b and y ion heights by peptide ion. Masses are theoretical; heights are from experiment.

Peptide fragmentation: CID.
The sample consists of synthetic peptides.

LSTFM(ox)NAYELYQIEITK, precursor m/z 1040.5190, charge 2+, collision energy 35
{361.245, 6} y3
{449.239, 2} b4
{490.287, 23} y4
{568.814, 2} y9^2+
{596.275, 3} b5
{603.371, 14} y5
{650.345, 3} y10^2+
{710.318, 3} b6
{731.430, 28} y6
{742.885, 1} y12^2+
{781.355, 8} b7
{816.403, 5} y13^2+
{889.937, 14} y14^2+
{894.493, 60} y7
{940.461, 16} y15^2+
{944.418, 9} b8
{983.977, 5} y16^2+
{1007.577, 47} y8
{1073.461, 7} b9
{1136.620, 65} y9
{1186.545, 12} b10
{1299.683, 100} y10
{1349.608, 11} b11
{1370.720, 26} y11
{1477.667, 8} b12
{1484.763, 33} y12
{1590.751, 14} b13
{1631.799, 19} y13
{1719.793, 10} b14
{1778.867, 2} y14
{1832.878, 5} b15
{1933.925, 2} b16

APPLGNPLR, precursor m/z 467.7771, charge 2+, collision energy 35
{169.097, 14} b2
{175.119, 3} y1
{266.150, 3} b3
{288.203, 3} y2
{379.234, 10} b4
{383.732, 49} y7^2+
{385.256, 6} y3
{432.259, 61} y8^2+
{436.255, 5} b5
{499.299, 5} y4
{550.298, 5} b6
{556.320, 23} y5
{669.404, 5} y6
{760.435, 2} b8
{766.457, 100} y7

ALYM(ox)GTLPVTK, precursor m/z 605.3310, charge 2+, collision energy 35
{185.128, 2} b2
{248.160, 5} y2
{348.192, 7} b3
{431.739, 2} y8^2+
{444.282, 48} y4
{495.227, 12} b4
{513.270, 100} y9^2+
{552.249, 3} b5
{557.366, 9} y5
{569.812, 4} y10^2+
{653.296, 4} b6
{658.413, 5} y6
{715.435, 30} y7
{766.380, 16} b7
{862.470, 20} y8
{863.433, 6} b8
{962.502, 6} b9
{1025.534, 11} y9
{1063.549, 3} b10

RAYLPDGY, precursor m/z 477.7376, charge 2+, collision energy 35
{182.081, 10} y1
{239.103, 8} y2
{387.201, 4} b7^2+
{391.209, 3} b3
{451.182, 38} y4
{504.293, 100} b4
{564.266, 3} y5
{716.373, 14} b6
{773.394, 23} b7

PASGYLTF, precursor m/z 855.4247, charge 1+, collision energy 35
{256.129, 4} b3
{267.134, 3} y2
{313.151, 5} b4
{476.214, 58} b5
{543.281, 11} y4
{589.298, 100} b6
{600.303, 3} y5
{687.335, 12} y6
{690.346, 80} b7
{758.372, 3} y7

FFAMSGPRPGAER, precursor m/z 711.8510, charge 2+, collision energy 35
{295.144, 39} b2
{304.162, 3} y2
{343.191, 2} y6^2+
{366.181, 43} b3
{375.199, 3} y3
{391.717, 8} y7^2+
{420.228, 14} y8^2+
{432.220, 3} y4
{463.744, 10} y9^2+
{496.245, 2} b9^2+
{497.222, 9} b4
{529.273, 95} y5
{560.274, 1} b11^2+
{564.783, 15} y11^2+
{584.254, 5} b5
{624.795, 4} b12^2+
{638.317, 15} y12^2+
{641.275, 4} b6
{685.374, 6} y6
{738.328, 1} b7
{782.427, 3} y7
{839.448, 5} y8
{894.429, 60} b8
{926.480, 7} y9
{991.482, 2} b9
{1048.503, 4} b10
{1057.521, 2} y10
{1119.540, 9} b11
{1128.558, 3} y11
{1248.583, 100} b12
{1275.626, 2} y12

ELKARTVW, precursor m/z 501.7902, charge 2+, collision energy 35
{205.097, 40} y1
{380.727, 60} y6^2+
{399.745, 20} b7^2+
{437.269, 100} y7^2+
{632.352, 40} y5
{760.446, 20} y6

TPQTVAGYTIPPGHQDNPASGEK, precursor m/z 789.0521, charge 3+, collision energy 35
{276.155, 1} y2
{294.653, 1} y6^2+
{327.166, 2} b3
{409.188, 2} y8^2+
{420.209, 2} y4
{428.214, 3} b4
{473.217, 1} y9^2+
{491.246, 2} y5
{527.282, 6} b5
{541.747, 8} y10^2+
{570.257, 2} y11^2+
{588.299, 9} y6
{598.320, 10} b6
{618.784, 3} y12^2+
{655.341, 4} b7
{667.310, 100} y13^2+
{702.342, 8} y7
{710.865, 6} b14^2+
{723.852, 21} y14^2+
{774.376, 9} y15^2+
{774.894, 6} b15^2+
{817.369, 3} y8
{818.404, 3} b8
{832.407, 4} b16^2+
{855.908, 8} y16^2+
{884.418, 27} y17^2+
{889.429, 2} b17^2+
{919.452, 41} b9
{937.955, 3} b18^2+
{945.427, 3} y9
{969.471, 16} y19^2+
{973.474, 2} b19^2+
{1016.990, 3} b20^2+
{1019.995, 18} y20^2+
{1032.536, 6} b10
{1045.500, 3} b21^2+
{1082.486, 2} y10
{1084.024, 7} y21^2+
{1110.022, 2} b22^2+
{1129.589, 2} b11
{1132.551, 1} y22^2+
{1139.508, 3} y11
{1236.560, 5} y12
{1283.663, 1} b13
{1333.613, 16} y13

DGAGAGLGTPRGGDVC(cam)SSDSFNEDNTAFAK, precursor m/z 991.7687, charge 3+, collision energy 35
{365.218, 5} y3
{372.151, 4} b5
{383.690, 3} y7^2+
{429.173, 1} b6
{436.255, 4} y4
{477.244, 2} b11^2+
{505.754, 4} b12^2+
{537.303, 5} y5
{542.257, 10} b7
{578.767, 3} y10^2+
{591.779, 3} b14^2+
{599.278, 4} b8
{641.313, 5} b15^2+
{651.346, 8} y6
{700.326, 6} b9
{721.328, 4} b16^2+
{723.313, 2} y13^2+
{764.844, 7} b17^2+
{766.373, 11} y7
{797.379, 3} b10
{808.360, 6} b18^2+
{846.844, 15} y15^2+
{865.874, 8} b19^2+
{895.416, 9} y8
{896.378, 12} y16^2+
{909.390, 9} b20^2+
{953.480, 11} b11
{953.892, 13} y17^2+
{982.924, 16} b21^2+
{1009.458, 18} y9
{1010.501, 7} b12
{1039.945, 5} b22^2+
{1067.523, 4} b13
{1088.964, 3} y20^2+
{1104.467, 10} b23^2+
{1137.490, 55} y21^2+
{1156.527, 14} y10
{1161.980, 7} b24^2+
{1182.550, 7} b14
{1188.014, 26} y22^2+
{1216.525, 100} y23^2+
{1219.001, 6} b25^2+
{1243.559, 16} y11
{1269.525, 6} b26^2+
{1273.067, 15} y24^2+
{1281.618, 10} b15
{1301.577, 59} y25^2+
{1305.044, 8} b27^2+
{1337.096, 1} y26^2+
{1358.586, 11} y12
{1365.607, 14} y27^2+
{1378.578, 9} b28^2+
{1401.125, 2} y28^2+
{1414.097, 3} b29^2+
{1441.649, 6} b16
{1445.618, 3} y13
{1528.681, 2} b17
{1532.650, 3} y14
{1692.681, 1} y15
{1791.749, 2} y16